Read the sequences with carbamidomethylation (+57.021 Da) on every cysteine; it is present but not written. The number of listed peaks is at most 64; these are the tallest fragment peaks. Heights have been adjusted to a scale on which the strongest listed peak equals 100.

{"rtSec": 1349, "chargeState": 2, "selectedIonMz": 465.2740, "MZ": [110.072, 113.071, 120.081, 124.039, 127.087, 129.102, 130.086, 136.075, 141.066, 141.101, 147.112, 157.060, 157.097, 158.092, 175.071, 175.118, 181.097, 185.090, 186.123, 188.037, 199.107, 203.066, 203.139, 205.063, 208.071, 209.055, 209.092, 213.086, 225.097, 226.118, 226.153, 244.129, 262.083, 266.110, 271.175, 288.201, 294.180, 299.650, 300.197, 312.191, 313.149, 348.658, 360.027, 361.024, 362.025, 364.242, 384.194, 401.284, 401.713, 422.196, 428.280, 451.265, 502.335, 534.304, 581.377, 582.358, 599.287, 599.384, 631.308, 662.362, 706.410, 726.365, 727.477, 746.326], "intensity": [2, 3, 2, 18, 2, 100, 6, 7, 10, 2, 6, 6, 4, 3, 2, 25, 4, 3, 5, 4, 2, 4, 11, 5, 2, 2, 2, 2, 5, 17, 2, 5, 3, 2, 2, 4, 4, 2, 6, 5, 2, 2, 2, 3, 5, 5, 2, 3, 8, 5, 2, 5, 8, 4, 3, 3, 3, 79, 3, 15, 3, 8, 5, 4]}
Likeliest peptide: SDKPTLIR
Match probability: 99%
Modified residues: none; Calculated monoisotopic mass: 928.5342 Da; Error: -0.8 ppm; Matched intensity: 34%; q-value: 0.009; Protein: Transketolase (DASC09_018820, A0AAV5QIC9); Residues: 234-241; Precursor neutral mass: 928.533 Da
Fragment ions: y5 599.384 | y1 175.118 | y4 502.335 | y5²⁺ 300.197 | internal PTL 312.191 | y6 727.477 | y6²⁺ 364.242 | internal PTL-H2O 294.180 | y2 288.201 | b2 203.066 | y3 401.284 | y1-NH3 158.092 | y5-H2O 581.377 | y5-NH3 582.358 | y2-NH3 271.175 | b3-H2O 313.149 | a2 175.071

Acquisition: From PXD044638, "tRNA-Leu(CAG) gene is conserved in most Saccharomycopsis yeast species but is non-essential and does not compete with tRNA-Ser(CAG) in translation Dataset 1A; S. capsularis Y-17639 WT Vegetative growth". The sample comes from Saccharomycopsis capsularis. The sample: strain: NRRL Y-17639; genotype: wild type; material: cells; medium: YPD agar; time: vegetative growth, 3 days. Protease used: trypsin. MS/MS on Q Exactive, fragmentation by HCD.